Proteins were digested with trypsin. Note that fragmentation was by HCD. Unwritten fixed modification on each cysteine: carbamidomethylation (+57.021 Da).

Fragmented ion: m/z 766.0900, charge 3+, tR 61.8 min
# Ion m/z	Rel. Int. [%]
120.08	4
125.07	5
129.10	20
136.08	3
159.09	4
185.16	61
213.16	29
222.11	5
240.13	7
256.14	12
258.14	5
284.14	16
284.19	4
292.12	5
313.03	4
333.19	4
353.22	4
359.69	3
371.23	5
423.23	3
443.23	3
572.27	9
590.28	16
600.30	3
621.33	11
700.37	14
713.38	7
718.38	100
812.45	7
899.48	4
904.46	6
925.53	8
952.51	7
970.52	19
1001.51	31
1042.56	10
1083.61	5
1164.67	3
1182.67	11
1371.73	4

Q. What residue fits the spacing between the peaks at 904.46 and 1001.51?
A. Gap 97.05: proline (P), residue mass 97.05.

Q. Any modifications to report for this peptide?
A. None to report.

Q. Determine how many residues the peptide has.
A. The peptide has 20 residues.

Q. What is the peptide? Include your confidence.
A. LVASAEQLLKELPWPPTFEK
Probability: 99%

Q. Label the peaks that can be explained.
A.
y3	423.23
y5	621.33
y6	718.38
y6++	359.69
y7	904.46
y8	1001.51
y11	1371.73
y18++	1042.56
b2	213.16
b3	284.19
b4	371.23
b8	812.45
b9	925.53
b11	1182.67
y1-H2O	129.10
y2-H2O	258.14
y6-H2O	700.37
b4-H2O	353.22
b11-H2O	1164.67
a2	185.16
int. PW-CO	256.14
int. PW	284.14
int. PPTF	443.23
int. PPTFE	572.27
imm F	120.08
imm W	159.09

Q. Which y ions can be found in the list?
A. y3, y5, y6, y7, y8, y11 and y18.